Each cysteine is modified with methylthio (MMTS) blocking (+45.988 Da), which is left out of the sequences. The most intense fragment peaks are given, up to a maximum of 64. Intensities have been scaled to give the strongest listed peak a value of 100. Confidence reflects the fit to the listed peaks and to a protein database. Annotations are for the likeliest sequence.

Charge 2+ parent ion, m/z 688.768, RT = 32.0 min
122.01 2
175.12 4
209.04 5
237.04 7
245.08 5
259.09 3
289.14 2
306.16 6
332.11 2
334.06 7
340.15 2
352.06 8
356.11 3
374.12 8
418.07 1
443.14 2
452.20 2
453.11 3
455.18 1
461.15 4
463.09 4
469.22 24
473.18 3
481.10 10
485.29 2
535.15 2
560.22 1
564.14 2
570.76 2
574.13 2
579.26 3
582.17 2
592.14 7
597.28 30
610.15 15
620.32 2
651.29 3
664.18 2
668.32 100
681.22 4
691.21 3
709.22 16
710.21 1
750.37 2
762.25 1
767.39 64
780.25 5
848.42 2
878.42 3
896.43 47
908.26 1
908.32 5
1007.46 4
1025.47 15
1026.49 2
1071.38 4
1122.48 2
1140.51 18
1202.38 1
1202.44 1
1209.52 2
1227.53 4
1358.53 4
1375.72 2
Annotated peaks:
y1 +R 175.12
y2 +M 306.16
y3 +Y 469.22
y4 +Q 597.28
y5 +A 668.32
y6 +V 767.39
y7 +E 896.43
y8 +E 1025.47
y9 +D 1140.51
y9^2 570.76
y10 +S 1227.53
b2 +CS 237.04
b3 +D 352.06
b4 +E 481.10
b5 +E 610.15
b6 +V 709.22
b7 +A 780.25
b8 +Q 908.32
b9 +Y 1071.38
b10 +M 1202.44
y2-NH3 289.14
y3-NH3 452.20
y5-NH3 651.29
y6-NH3 750.37
y7-H2O 878.42
y8-H2O 1007.46
y9-H2O 1122.48
y10-H2O 1209.52
b3-H2O 334.06
b4-H2O 463.09
b5-H2O 592.14
b6-H2O 691.21
b7-H2O 762.25
a1 122.01
a2 209.04
a4 453.11
a6 681.22
DE internal 245.08
EE internal 259.09
SDE internal 332.11
DEE-H2O internal 356.11
DEE internal 374.12
SDEE internal 461.15
DEEV internal 473.18
b6 iso1 710.21
Candidate sequences: {"CSDEEVAQYMR": "very high"}
Formula: C54H85N15O21S3 | Share of listed intensity explained: 93% | Bond coverage: 10 of 10 | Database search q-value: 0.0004 | Residues whose order the peaks leave open: none

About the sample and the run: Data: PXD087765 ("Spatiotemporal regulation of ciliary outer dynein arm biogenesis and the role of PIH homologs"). Material from Trypanosoma brucei was analysed. Sample conditions: genotype: PIH1D1 RNAi knockdown. Protease: trypsin. Tandem mass spectra were obtained on TripleTOF 5600.